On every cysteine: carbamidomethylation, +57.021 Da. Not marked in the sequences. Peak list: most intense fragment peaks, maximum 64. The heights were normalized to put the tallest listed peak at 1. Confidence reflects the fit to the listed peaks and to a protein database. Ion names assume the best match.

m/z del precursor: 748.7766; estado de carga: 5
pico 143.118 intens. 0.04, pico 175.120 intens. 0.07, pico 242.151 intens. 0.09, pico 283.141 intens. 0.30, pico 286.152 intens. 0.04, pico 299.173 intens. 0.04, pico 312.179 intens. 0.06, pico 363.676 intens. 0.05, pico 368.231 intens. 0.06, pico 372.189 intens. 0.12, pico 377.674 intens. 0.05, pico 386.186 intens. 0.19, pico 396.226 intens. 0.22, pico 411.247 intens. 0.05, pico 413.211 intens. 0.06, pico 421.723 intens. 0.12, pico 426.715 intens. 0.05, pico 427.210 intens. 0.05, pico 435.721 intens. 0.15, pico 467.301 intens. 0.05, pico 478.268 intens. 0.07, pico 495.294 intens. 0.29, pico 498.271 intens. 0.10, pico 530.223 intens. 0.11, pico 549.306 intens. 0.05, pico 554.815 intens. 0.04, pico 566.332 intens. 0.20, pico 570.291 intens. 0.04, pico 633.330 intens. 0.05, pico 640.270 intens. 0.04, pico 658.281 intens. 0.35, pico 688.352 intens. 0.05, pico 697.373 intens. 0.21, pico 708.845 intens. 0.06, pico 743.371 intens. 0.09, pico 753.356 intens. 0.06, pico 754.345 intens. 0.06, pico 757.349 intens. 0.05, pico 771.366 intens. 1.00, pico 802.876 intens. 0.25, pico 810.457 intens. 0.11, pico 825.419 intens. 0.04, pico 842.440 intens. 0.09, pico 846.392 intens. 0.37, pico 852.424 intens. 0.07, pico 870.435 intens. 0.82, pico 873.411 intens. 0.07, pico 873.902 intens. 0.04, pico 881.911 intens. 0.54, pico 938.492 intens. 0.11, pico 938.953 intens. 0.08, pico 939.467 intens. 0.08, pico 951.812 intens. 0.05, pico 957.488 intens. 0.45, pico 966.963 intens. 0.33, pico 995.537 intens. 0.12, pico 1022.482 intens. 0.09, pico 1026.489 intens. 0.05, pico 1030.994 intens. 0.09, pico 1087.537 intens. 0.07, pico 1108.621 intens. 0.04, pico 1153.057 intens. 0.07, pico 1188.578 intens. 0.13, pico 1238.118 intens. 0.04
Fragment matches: 175.120 [y1+], 312.179 [y2+], 411.247 [y3+], 688.352 [y5+], 825.419 [y6+], 413.211 [y6++], 939.467 [y7+], 1026.489 [y8+], 570.291 [y9++], 708.845 [y11++], 802.876 [y13++], 846.392 [y14++], 881.911 [y15++], 966.963 [y17++], 1030.994 [y18++], 1087.537 [y19++], 1153.057 [y20++], 1188.578 [y21++], 1238.118 [y22++], 957.488 [y26+++], 286.152 [b2+], 530.223 [b4+], 658.281 [b5+], 771.366 [b6+], 386.186 [b6++], 870.435 [b7+], 435.721 [b7++], 633.330 [b11++], 1022.482 [y18-NH3++], 640.270 [b5-H2O+], 753.356 [b6-H2O+], 754.345 [b6-NH3+], 377.674 [b6-NH3++], 852.424 [b7-H2O+], 426.715 [b7-H2O++], 427.210 [b7-NH3++], 743.371 [a6+], 842.440 [a7+], 242.151 [int(QL)], 283.141 [int(PGQ)], 299.173 [int(GQL)], 396.226 [int(PGQL)], 495.294 [int(PGQLV)], 566.332 [int(PGQLVA)]
Likeliest peptide: EREDQLVPGQLVAMLQGIASGMNYLSNHNYVHR, probability 0.99
Modified residues: none | Calculated mass: 3738.8359 Da | Precursor mass error: +2.9 ppm | Protein match: Ephrin type-A receptor 1 (EPHA1, P21709) | Protein positions: 716-748 | Measured neutral mass: 3738.847 Da | Residues the ladder does not order: E1-R2, E3-D4, P8-L11, G17-I18, G21-M22, N23-Y24, N29-Y30

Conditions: Sample origin: Homo sapiens. Digestion was done with trypsin. The data were collected using HCD fragmentation.